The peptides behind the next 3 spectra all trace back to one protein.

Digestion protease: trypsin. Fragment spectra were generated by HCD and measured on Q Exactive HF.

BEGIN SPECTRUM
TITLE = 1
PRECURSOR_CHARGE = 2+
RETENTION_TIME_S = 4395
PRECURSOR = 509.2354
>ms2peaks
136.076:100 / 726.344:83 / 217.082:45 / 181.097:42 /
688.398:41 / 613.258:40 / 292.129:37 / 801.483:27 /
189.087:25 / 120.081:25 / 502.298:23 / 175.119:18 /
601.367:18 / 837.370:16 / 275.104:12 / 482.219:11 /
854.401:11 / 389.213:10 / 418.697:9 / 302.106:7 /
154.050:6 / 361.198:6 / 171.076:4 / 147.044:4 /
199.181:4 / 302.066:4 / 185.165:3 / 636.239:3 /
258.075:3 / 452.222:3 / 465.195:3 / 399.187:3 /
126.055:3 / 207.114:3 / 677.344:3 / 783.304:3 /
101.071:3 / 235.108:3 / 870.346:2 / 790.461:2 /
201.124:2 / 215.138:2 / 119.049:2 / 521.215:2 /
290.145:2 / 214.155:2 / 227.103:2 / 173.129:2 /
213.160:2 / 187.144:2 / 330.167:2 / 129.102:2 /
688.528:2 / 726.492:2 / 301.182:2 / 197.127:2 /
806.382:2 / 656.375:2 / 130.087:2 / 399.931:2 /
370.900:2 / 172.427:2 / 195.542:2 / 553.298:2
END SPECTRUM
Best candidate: YQIMC[Carbamidomethyl]FR
Assignment confidence: 99%
Labelled peaks:
175.119 y1
482.219 y3
613.258 y4
726.344 y5
854.401 y6
292.129 b2
465.195 y3-NH3
837.370 y6-NH3
275.104 b2-NH3
101.071 imm Q
120.081 imm F
136.076 imm Y

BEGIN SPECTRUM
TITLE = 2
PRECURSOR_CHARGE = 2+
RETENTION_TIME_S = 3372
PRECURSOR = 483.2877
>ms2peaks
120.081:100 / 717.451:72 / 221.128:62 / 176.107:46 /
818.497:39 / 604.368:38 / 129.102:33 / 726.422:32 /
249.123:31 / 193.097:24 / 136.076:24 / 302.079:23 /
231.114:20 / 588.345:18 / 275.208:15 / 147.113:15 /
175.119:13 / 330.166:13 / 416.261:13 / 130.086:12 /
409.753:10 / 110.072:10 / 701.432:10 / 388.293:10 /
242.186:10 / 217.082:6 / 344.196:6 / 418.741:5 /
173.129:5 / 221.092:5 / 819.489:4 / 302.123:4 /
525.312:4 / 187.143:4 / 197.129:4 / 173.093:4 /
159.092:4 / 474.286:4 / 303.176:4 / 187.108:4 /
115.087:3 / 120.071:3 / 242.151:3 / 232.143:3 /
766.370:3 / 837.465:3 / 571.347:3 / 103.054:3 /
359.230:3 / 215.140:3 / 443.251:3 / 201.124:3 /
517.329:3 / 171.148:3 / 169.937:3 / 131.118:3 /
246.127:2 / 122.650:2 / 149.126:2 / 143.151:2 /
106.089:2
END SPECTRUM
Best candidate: FTLSELKK
Assignment confidence: 99%
Labelled peaks:
147.113 y1
275.208 y2
388.293 y3
604.368 y5
717.451 y6
359.230 y6^2
818.497 y7
409.753 y7^2
249.123 b2
129.102 y1-H2O
130.086 y1-NH3
231.114 b2-H2O
344.196 b3-H2O
221.128 a2
474.286 precursor-H2O^2
173.129 internal LS-CO
187.143 internal TL-CO
197.129 internal TL-H2O
201.124 internal LS
215.140 internal TL
217.082 internal SE
242.186 internal LK
330.166 internal LSE
443.251 internal LSEL
120.081 imm F

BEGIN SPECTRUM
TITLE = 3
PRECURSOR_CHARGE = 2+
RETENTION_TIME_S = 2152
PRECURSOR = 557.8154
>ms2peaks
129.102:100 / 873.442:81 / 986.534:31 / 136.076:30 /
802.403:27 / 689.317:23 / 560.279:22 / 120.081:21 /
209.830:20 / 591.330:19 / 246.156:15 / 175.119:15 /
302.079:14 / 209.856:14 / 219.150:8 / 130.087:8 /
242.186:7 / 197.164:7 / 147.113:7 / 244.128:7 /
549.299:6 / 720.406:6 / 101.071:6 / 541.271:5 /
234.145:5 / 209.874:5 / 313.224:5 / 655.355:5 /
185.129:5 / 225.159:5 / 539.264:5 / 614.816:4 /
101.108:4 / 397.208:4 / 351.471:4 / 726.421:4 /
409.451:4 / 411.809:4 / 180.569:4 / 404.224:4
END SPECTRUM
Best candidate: KLALEANEAR
Assignment confidence: 99%
Labelled peaks:
175.119 y1
246.156 y2
560.279 y5
689.317 y6
802.403 y7
873.442 y8
986.534 y9
242.186 b2
313.224 b3
225.159 b2-NH3
101.108 a1
549.299 precursor-NH3^2
185.129 internal LA

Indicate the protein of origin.
DUF2207 domain-containing protein (BSQ49_08950, A0A3Q8CYE4, Liquorilactobacillus hordei).

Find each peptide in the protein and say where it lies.
KLALEANEAR (235-244), FTLSELKK (369-376), YQIMCFR (477-483).

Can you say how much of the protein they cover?
The protein has 593 residues and they cover 25 of them (4%).